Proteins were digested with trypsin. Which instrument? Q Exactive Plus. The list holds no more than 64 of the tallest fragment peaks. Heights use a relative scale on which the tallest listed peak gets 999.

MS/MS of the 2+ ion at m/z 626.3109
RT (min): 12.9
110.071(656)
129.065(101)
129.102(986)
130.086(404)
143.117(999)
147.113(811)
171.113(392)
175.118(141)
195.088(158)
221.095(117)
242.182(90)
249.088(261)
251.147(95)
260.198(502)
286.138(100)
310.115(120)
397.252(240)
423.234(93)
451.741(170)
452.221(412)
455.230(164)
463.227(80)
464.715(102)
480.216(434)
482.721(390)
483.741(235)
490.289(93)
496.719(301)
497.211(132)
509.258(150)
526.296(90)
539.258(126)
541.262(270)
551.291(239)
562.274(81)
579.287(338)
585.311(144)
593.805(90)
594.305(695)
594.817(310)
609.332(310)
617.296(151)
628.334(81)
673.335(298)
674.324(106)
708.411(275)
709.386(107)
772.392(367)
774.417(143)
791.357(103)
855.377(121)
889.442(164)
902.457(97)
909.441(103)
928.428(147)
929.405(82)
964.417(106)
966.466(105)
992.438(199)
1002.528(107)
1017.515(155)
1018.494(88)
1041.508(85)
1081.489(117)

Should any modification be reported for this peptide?
Yes, the peptide is modified: oxidation on M7.

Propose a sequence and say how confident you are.
- GLDGHVM[Oxidation]EHLK (confidence 99%)

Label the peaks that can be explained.
y1 at 147.113, y2 at 260.198, y3 at 397.252, y4 at 526.296, y5 at 673.335, y6 at 772.392, y7(2+) at 455.230, y8 at 966.466, y8(2+) at 483.741, y9 at 1081.489, y9(2+) at 541.262, b2 at 171.113, b3 at 286.138, b5 at 480.216, b6 at 579.287, b8 at 855.377, b9 at 992.438, b9(2+) at 496.719, y1-H2O at 129.102, y1-NH3 at 130.086, y5-CH4SO at 609.332, y7-CH4SO(2+) at 423.234, y8-CH4SO(2+) at 451.741, y9-CH4SO at 1017.515, y9-CH4SO(2+) at 509.258, b9-CH4SO at 928.428, b10-CH4SO at 1041.508, a2 at 143.117, a5 at 452.221, a6 at 551.291, prec-H2O(2+) at 617.296, int(GH) at 195.088, int(HL) at 251.147, int(DGH) at 310.115, immonium H at 110.071

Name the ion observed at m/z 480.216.
The peak at m/z 480.216 is the ion b5, which here means the first 5 residues (GLDGH), charge 1+.

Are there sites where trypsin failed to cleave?
Missed sites: 0.

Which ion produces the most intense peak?
m/z 143.117 is assigned as a2, that is, the first 2 residues (GL), charge 1+, minus CO.